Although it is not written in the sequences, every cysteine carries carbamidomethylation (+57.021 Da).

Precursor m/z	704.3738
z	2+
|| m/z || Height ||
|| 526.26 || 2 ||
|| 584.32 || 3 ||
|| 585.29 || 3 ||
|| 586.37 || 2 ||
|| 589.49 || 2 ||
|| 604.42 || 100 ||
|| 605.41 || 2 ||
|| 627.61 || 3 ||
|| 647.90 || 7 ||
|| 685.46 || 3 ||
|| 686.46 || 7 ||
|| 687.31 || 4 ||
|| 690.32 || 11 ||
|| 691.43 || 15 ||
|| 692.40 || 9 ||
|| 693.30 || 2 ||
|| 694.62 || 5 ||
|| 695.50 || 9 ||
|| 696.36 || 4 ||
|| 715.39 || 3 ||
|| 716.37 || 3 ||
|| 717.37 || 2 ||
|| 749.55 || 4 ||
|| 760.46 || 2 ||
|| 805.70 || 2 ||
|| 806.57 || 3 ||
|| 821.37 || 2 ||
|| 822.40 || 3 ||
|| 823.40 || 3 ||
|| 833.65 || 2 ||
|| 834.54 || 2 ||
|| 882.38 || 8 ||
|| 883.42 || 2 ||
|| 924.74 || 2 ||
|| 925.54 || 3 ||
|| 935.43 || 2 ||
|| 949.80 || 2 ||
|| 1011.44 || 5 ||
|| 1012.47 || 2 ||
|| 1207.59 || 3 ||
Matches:
* ISPVEWNFFLR (prob. 99%)
Calculated monoisotopic mass: 1406.7347 Da
Error: -1.2 ppm
Bond coverage: 4 of 10
Stretches of unproven order: P3-V4, W6-R11
Interpreted peaks: y6 882.38; y7 1011.44; y9 1207.59; y9²⁺ 604.42; y10²⁺ 647.90; b5 526.26; precursor-H2O²⁺ 695.50; y6 iso1 883.42; y7 iso1 1012.47

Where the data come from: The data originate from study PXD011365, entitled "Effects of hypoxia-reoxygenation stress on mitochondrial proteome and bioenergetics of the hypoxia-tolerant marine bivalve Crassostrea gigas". Organism(s): Magallana gigas. Conditions of this sample: material: gill mitochondria; extract: phosphoprotein-enriched mitochondrial proteins. The digest was prepared with trypsin. Fragment masses are of low resolution, good to about 0.5 m/z.